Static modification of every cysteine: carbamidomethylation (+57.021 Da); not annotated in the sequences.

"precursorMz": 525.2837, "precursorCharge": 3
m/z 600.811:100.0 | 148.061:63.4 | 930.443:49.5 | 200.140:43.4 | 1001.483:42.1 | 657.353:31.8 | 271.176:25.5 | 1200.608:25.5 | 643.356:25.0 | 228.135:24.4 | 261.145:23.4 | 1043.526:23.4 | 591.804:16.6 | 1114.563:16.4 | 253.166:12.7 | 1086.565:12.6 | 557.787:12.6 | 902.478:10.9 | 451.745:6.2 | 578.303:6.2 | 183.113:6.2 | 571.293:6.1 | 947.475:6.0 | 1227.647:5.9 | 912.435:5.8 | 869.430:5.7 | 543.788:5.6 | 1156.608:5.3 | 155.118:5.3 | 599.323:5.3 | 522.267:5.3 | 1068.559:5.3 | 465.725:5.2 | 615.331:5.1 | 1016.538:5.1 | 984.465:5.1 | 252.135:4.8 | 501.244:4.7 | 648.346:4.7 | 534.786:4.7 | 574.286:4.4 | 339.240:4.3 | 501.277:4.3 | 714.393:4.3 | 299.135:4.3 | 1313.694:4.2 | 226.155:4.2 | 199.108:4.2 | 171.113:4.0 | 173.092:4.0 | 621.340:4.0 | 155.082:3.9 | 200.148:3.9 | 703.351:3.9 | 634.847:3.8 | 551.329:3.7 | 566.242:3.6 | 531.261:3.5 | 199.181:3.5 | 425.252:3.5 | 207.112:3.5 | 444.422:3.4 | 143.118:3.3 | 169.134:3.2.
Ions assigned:
  148.061 y1 +E
  261.145 y2 +L
  200.140 b2 +AK
  271.176 b3 +A
  902.478 b9
  451.745 b9^2
  1086.565 b11 +PS
  543.788 b11^2
  1200.608 b12 +N
  600.811 b12^2
  1313.694 b13 +L
  657.353 b13^2
  869.430 y9-H2O
  183.113 b2-NH3
  253.166 b3-H2O
  1068.559 b11-H2O
  534.786 b11-H2O^2
  591.804 b12-H2O^2
  648.346 b13-H2O^2
  155.082 int(GP)
  228.135 int(NL)
  299.135 int(PSN)
Top hit: AKAPYRASGPSNLLE (firm, 99%)
Mass error: +2.1 ppm | Intensity explained: 57% | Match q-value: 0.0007 | From protein: T-cell-interacting, activating receptor on myeloid cells protein 1 (Tarm1, B6A8R8) | Neutral mass: 1572.829 Da | Order not fixed by the main ion series: A1-K2, P4-G9, P10-S11

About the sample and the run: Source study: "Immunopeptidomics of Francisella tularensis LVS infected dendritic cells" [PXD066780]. Prep note: protease digestion skipped. Instrument used: Q Exactive.